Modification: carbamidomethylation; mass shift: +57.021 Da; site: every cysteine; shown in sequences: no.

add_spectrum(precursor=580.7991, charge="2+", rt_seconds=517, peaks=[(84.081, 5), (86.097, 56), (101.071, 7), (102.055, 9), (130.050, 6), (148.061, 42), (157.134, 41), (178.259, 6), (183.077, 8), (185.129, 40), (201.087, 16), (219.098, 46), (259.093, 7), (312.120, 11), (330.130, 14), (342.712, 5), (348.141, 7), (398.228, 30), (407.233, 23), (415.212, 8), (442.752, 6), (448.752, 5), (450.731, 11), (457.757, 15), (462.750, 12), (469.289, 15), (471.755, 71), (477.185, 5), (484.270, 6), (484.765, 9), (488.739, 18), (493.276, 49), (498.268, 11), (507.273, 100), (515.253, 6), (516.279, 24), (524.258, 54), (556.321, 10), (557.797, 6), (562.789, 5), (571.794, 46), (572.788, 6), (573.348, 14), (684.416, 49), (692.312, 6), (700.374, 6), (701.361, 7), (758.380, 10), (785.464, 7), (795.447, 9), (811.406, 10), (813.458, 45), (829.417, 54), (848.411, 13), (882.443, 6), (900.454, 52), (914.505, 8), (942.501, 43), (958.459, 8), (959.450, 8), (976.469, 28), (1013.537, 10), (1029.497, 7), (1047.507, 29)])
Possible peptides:
#1 IAQRSKEEAE, probability 0.99
Elemental formula: C47H81N15O19
Matched intensity: 75%
Bond coverage: 9 of 9
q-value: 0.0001
Residues the ladder does not order: none
Ion assignments:
84.08: Imm-K-17
86.10: Imm-L/I
101.07: Imm-Q
102.06: Imm-E
130.05: y(1)-18
148.06: y(1)
157.13: a(2)
185.13: b(2)
201.09: y(2)-18
219.10: y(2)
259.09: int. EE
330.13: y(3)-18
342.71: b(6)^2
348.14: y(3)
398.23: b(7)-18^2
407.23: b(7)^2
462.75: b(8)-18^2
469.29: b(4)
471.76: b(8)^2
477.19: y(4)
488.74: y(8)^2
498.27: b(9)-18^2
507.27: b(9)^2
515.25: y(9)-18^2
524.26: y(9)^2
556.32: b(5)
571.79: p-18^2
684.42: b(6)
692.31: y(6)
785.46: a(7)
795.45: b(7)-18
813.46: b(7)
848.41: y(7)
914.51: a(8)
942.50: b(8)
958.46: y(8)-18
959.45: y(8)-17
976.47: y(8)
1013.54: b(9)
1029.50: y(9)-18
1047.51: y(9)

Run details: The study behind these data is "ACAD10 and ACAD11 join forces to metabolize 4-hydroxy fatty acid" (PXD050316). Organism of origin: Homo sapiens. Experimental condition: material: cell lysate affinity pull-down; extract: anti-HA pull-down. Proteolysis: Glu-C. The spectra come from Orbitrap Fusion Lumos, and fragmentation was by HCD.